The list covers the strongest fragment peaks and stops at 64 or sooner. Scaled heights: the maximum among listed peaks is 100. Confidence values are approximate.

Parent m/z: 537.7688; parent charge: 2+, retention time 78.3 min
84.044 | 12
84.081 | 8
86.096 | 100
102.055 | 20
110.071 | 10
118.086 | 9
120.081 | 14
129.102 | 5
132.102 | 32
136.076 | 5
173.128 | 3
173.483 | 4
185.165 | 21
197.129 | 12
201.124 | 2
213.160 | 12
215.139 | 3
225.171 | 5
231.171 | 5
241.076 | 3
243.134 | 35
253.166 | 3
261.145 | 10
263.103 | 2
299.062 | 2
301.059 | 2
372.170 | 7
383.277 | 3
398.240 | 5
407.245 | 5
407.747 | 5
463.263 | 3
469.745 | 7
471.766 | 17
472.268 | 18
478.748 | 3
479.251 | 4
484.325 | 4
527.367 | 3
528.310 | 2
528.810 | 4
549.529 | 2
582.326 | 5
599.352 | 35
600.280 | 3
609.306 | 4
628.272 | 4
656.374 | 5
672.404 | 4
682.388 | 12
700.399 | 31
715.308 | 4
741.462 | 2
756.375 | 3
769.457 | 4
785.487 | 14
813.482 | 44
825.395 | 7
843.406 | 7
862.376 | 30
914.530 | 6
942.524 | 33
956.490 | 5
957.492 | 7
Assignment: VIFDEVHCL
Match confidence: high, 99%
Formula: C49H75N11O14S; Calculated mass: 1073.5216 Da; Error: +1.4 ppm; Intensity explained: 38%; Bond coverage: 5 of 8; Protein: Probable ATP-dependent RNA helicase DDX60 (DDX60, Q8IY21); Protein positions: 886-894; Protein's organism: Homo sapiens; Neutral mass: 1073.523 Da
Peak assignments: {"84.04": "Imm-E-H2O", "86.10": "Imm-L/I", "102.06": "Imm-E", "110.07": "Imm-H", "120.08": "Imm-F", "132.10": "y1", "185.17": "a2", "213.16": "b2", "372.17": "y3", "600.28": "y5", "715.31": "y6", "862.38": "y7"}
Probably mixed in: KM[+15.9949]LGYFSLV, 2+, precursor 537.29. Ions: y1 118.09, y2 231.17, b5 609.31, b6 756.38, b7 843.41, b8 956.49

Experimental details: This one is from Homo sapiens. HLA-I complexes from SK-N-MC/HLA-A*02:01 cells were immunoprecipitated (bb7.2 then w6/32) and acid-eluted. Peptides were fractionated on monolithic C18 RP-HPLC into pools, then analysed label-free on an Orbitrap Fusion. Sample details: run type: fraction series; strain: SK-N-MC expressing HLA-A*02:01; material: cells; health: Ewing sarcoma; treatment: interferon gamma; dose: 100 IU/mL; time: 24 h; extract: HLA class I peptides (bb7.2 immunoprecipitation); fraction: 7. These are peptides measured without any protease digest. The fragmentation method was HCD, and the measurements were made on Orbitrap Fusion.